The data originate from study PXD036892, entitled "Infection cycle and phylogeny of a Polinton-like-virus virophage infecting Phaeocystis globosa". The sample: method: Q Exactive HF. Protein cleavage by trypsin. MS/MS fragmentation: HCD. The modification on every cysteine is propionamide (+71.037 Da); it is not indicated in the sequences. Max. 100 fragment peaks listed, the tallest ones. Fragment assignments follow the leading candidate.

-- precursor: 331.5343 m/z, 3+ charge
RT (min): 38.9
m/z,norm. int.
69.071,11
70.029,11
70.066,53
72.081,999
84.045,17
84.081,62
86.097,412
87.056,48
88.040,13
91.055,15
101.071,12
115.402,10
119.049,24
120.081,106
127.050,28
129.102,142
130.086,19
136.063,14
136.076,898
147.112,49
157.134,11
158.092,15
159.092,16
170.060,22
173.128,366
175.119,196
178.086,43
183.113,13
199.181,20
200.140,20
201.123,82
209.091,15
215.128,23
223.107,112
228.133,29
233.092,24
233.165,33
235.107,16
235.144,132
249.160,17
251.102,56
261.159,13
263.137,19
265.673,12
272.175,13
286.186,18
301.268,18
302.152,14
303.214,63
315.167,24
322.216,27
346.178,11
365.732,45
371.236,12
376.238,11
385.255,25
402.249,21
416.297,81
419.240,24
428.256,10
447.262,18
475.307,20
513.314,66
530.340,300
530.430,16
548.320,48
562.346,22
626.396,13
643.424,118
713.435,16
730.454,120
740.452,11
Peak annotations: imm(V) at 72.081, imm(K-NH3) at 84.081, imm(L/I) at 86.097, imm(N) at 87.056, imm(Y) at 136.076, y1-NH3 at 158.092, internal SL-CO at 173.128, y1 at 175.119, internal SL-H2O at 183.113, y3-NH3^2 at 200.140, internal SL at 201.123, internal YS-CO at 223.107, internal LN at 228.133, internal YS-H2O at 233.092, a2 at 235.144, internal YS at 251.102, b2 at 263.137, y4^2 at 265.673, y2-NH3 at 286.186, y2 at 303.214, internal SLN at 315.167, y5^2 at 322.216, y6^2 at 365.732, y3 at 416.297, y7^2 at 447.262, y4-NH3 at 513.314, y4 at 530.340, y5-NH3 at 626.396, y5 at 643.424, y6-NH3 at 713.435, y6 at 730.454
Likeliest peptide: VYSLNIKR
Est. probability: 99%
Modified residues: none
Formula: C45H77N13O12
Calculated mass: 991.5815 Da
Mass error: -0.4 ppm
Cleavages seen: 7 of 7
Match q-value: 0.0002
Measured neutral mass: 991.581 Da
Residues the ladder does not order: none